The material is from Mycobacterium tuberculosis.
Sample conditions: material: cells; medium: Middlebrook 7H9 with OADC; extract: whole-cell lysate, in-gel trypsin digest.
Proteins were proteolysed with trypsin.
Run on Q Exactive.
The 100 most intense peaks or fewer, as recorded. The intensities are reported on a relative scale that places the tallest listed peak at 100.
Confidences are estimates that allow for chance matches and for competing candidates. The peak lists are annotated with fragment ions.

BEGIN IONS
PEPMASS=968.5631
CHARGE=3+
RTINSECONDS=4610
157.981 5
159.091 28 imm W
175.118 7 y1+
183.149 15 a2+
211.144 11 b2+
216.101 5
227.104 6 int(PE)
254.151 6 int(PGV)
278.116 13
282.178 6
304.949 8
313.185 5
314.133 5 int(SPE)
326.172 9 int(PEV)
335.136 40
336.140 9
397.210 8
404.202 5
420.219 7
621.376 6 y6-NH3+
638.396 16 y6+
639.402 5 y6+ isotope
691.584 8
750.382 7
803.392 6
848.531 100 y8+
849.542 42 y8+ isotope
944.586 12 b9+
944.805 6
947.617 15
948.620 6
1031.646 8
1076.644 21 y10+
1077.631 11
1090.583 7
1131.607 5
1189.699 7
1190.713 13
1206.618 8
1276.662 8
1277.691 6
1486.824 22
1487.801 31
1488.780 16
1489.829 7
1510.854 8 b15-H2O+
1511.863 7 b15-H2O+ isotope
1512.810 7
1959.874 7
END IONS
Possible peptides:
1) IPLTLVHAVSPEVATWLEVPLPPGVLR (90%)
PTMs: none | Molecular formula: C138H223N33O35 | Mass error: -0.3 ppm | Matched intensity: 49% | Organism: Mycobacterium tuberculosis | Neutral mass: 2902.667 Da